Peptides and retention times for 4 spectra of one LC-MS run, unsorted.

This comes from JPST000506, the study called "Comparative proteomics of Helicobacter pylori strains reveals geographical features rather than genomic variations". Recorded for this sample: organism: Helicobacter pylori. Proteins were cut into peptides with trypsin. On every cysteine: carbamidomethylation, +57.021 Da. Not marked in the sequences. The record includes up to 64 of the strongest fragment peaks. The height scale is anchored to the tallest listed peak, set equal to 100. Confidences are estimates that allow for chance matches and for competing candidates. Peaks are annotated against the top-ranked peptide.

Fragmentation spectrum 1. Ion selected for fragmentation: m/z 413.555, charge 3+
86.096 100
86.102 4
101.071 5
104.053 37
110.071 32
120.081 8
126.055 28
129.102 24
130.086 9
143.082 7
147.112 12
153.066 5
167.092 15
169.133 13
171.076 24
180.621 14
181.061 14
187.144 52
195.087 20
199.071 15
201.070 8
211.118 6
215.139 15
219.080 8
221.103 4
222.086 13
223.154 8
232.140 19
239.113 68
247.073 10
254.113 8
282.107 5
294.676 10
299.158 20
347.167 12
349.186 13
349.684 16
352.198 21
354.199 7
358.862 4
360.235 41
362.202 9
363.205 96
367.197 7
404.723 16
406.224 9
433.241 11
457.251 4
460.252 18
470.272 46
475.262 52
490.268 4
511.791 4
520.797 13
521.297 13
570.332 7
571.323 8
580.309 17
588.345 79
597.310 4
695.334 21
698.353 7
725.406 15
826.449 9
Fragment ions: 86.096: imm(L/I), 101.071: imm(Q), 110.071: imm(H), 129.102: y1-18, 130.086: y1-17, 147.112: y1, 171.076: a2, 180.621: y3^2, 181.061: b2-18, 187.144: int(TI-28), 199.071: b2, 211.118: int(TH-28), 215.139: int(TI), 221.103: int(TH-18), 239.113: int(TH), 282.107: b3-18, 294.676: y5^2, 352.198: int(ITH), 354.199: y6-18^2, 360.235: y3, 363.205: y6^2, 404.723: y7-18^2, 457.251: y4-18, 470.272: y8^2, 475.262: y4, 511.791: y9-18^2, 520.797: y9^2, 521.297: y9^2 isotope, 570.332: y5-18, 571.323: y5-17, 588.345: y5, 725.406: y6, 826.449: y7
Top candidate: (-17.03)-QSTITHIDGRK - 0.99
tR = 119.6 min

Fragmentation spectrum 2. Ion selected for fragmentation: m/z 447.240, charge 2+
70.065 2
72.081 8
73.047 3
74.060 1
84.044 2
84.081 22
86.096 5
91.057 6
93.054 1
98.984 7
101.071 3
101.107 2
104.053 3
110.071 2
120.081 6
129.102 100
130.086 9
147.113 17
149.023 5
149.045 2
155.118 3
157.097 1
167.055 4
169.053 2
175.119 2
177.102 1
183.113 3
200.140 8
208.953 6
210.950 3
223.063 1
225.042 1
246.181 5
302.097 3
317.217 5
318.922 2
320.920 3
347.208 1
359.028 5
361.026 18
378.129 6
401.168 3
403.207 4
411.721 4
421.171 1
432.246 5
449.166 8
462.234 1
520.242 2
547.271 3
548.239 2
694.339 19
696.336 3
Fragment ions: 72.081: imm(V), 84.081: imm(K-17), 101.107: imm(K), 120.081: imm(F), 129.102: y1-18, 130.086: y1-17, 147.113: y1, 183.113: b2-17, 200.140: b2, 246.181: y2, 302.097: int(DDA), 317.217: y3, 347.208: b3, 378.129: int(FDD), 401.168: int(DDAV), 403.207: y7-17^2, 411.721: y7^2, 432.246: y4, 449.166: int(FDDA), 462.234: b4, 547.271: y5, 694.339: y6
Top candidate: AKFDDAVK - 0.99
tR = 92.4 min

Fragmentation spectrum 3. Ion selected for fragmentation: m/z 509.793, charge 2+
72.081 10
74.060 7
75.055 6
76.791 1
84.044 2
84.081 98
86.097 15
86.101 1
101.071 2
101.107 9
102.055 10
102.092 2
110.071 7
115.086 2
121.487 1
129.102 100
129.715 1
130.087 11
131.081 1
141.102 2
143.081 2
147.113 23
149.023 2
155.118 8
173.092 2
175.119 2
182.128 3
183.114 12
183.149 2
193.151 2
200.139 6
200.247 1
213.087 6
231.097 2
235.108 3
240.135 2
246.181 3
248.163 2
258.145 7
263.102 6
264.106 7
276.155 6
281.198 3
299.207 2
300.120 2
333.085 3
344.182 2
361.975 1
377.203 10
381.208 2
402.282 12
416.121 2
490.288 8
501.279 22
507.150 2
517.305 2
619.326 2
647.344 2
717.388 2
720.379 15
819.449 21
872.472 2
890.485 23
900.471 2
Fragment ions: 72.081: imm(V), 74.060: imm(T), 84.044: imm(E-18), 84.081: imm(K-17), 86.097: imm(L/I), 101.107: a1, 102.055: imm(E), 129.102: y1-18, 130.087: y1-17, 147.113: y1, 182.128: b2-18, 183.114: b2-17, 200.139: b2, 258.145: y2-18, 276.155: y2, 281.198: b3-18, 299.207: b3, 344.182: int(TEL), 377.203: y3, 490.288: y4, 501.279: p-17^2, 619.326: y5, 720.379: y6, 819.449: y7, 872.472: b8, 890.485: y8
Top candidate: KAVTELTEK - 0.99
tR = 86.0 min

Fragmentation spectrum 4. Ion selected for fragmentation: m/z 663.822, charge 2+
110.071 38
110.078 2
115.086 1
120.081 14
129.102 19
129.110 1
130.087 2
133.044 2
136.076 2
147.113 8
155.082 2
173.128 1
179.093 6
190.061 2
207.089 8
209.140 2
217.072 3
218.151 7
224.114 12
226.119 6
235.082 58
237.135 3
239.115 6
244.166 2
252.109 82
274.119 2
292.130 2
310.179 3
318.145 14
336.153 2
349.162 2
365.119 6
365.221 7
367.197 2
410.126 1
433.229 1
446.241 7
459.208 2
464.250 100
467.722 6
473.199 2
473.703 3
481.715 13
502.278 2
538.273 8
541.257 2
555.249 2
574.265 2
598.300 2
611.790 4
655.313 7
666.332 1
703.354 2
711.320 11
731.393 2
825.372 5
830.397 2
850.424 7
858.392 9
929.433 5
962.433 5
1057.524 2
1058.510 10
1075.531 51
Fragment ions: 110.071: imm(H), 120.081: imm(F), 129.102: y1-18, 130.087: y1-17, 147.113: y1, 218.151: y2, 224.114: a2, 226.119: int(PQ), 235.082: b2-17, 252.109: b2, 349.162: b3, 365.221: y3, 459.208: b4-18, 473.199: b8-17^2, 481.715: b8^2, 502.278: y4, 538.273: y9^2, 555.249: b9^2, 574.265: int(PQFSN), 655.313: p-17^2, 703.354: y6, 711.320: b6, 825.372: b7, 850.424: y7, 962.433: b8, 1057.524: y9-18, 1058.510: y9-17, 1075.531: y9
Top candidate: NHPQFSNHFAK - 0.99
tR = 114.8 min